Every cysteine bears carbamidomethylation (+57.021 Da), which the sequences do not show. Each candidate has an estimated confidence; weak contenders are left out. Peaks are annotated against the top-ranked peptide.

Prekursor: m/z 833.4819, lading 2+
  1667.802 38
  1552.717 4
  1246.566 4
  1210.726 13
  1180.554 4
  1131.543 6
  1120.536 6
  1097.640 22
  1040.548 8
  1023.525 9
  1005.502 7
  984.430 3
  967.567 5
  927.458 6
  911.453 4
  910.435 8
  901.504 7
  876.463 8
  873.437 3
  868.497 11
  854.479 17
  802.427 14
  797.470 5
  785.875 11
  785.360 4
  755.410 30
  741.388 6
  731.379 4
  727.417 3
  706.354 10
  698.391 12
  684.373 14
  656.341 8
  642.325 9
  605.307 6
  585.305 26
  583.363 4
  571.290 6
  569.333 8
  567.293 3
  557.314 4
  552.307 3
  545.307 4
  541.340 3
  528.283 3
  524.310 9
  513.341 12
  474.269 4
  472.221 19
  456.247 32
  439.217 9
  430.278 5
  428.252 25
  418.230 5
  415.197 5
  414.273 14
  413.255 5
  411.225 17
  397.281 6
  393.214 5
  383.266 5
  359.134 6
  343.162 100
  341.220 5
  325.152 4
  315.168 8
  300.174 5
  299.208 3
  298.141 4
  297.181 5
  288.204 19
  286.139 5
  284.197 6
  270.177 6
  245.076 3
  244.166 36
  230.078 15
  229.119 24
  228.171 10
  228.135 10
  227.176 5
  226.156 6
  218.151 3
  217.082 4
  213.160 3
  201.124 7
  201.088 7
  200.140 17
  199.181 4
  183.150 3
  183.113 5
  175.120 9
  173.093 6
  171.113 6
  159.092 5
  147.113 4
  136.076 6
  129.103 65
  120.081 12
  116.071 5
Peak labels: 116.071 is y1; 244.166 is y2; 414.273 is y4; 513.341 is y5; 1097.640 is y10; 1210.726 is y11; 229.119 is b2; 343.162 is b3; 456.247 is b4; 569.333 is b5; 741.388 is b7; 927.458 is b8; 1040.548 is b9; 226.156 is y2-H2O; 325.152 is b3-H2O; 439.217 is b4-NH3; 552.307 is b5-NH3; 910.435 is b8-NH3; 1023.525 is b9-NH3; 201.124 is a2; 315.168 is a3; 428.252 is a4; 541.340 is a5; 284.197 is int LLG; 286.139 is int LGD; 299.208 is int AVK; 341.220 is int NLL; 359.134 is int GDW; 383.266 is int IVAV; 397.281 is int LIVA; 413.255 is int WLI; 415.197 is int DWL; 472.221 is int LGDW; 528.283 is int DWLI; 159.092 is Imm-W
Top hit: IDNLLGDWLIVAVKP
Match confidence: near certain
Modified residues: none | Precursor error: -0.5 ppm | Explained intensity: 43% | Backbone bonds with an ion: 11 of 14 | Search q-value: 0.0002 | Protein match: Demethylspheroidene O-methyltransferase (crtF1, A0ABY3YU44) | Species: Streptomyces rimosus | Order not fixed by the main ion series: I1-D2, G6-D7, A12-V13

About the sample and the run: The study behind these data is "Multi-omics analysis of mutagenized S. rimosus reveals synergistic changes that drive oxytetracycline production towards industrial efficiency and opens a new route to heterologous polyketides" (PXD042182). The biological material was derived from Streptomyces rimosus subsp. rimosus. Sample conditions: material: cells. Proteolysis: trypsin. What were the spectra measured on? Q Exactive HF. Fragments with a clear isotope pattern were recalculated as singly charged ions.